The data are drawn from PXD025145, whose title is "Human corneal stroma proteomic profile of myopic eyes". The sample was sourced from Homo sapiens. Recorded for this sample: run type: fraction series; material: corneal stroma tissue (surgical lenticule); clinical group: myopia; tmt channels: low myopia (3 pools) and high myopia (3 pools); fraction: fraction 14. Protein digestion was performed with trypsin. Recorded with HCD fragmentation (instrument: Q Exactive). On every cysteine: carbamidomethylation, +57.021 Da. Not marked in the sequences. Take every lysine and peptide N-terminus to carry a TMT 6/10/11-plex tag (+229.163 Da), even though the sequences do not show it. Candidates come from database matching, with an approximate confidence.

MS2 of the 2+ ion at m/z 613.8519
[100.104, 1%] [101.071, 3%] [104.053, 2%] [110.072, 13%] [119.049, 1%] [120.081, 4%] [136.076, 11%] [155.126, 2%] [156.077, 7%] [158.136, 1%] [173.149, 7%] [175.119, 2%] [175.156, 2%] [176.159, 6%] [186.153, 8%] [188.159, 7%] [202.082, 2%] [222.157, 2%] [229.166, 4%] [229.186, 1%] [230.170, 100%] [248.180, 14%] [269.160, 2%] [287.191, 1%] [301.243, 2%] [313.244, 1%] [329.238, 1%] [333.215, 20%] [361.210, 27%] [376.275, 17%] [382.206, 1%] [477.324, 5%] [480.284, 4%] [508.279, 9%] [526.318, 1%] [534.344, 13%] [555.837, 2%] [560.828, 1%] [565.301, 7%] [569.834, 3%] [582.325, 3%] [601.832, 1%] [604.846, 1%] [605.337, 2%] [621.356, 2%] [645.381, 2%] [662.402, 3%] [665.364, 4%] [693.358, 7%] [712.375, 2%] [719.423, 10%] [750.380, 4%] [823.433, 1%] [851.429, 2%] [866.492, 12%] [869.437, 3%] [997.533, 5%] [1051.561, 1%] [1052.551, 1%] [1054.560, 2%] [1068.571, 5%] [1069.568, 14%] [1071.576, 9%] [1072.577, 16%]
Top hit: MFGQGTK
Match probability: 99%
Explained intensity: 60%
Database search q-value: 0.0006
Protein match: Immunoglobulin kappa light chain (P0DOX7)
Observed mass: 1225.689 Da
Order not fixed by the main ion series: none
Assigned peaks:
* 101.071 = Q immonium
* 104.053 = M immonium
* 120.081 = F immonium
* 230.170 = tag ion
* 333.215 = a_1
* 361.210 = b_1
* 376.275 = y_1
* 477.324 = y_2
* 480.284 = a_2
* 508.279 = b_2
* 534.344 = y_3
* 565.301 = b_3
* 604.846 = p-18^2
* 605.337 = p-17^2
* 645.381 = y_4-17
* 662.402 = y_4
* 665.364 = a_4
* 693.358 = b_4
* 719.423 = y_5
* 750.380 = b_5
* 823.433 = a_6
* 851.429 = b_6
* 866.492 = y_6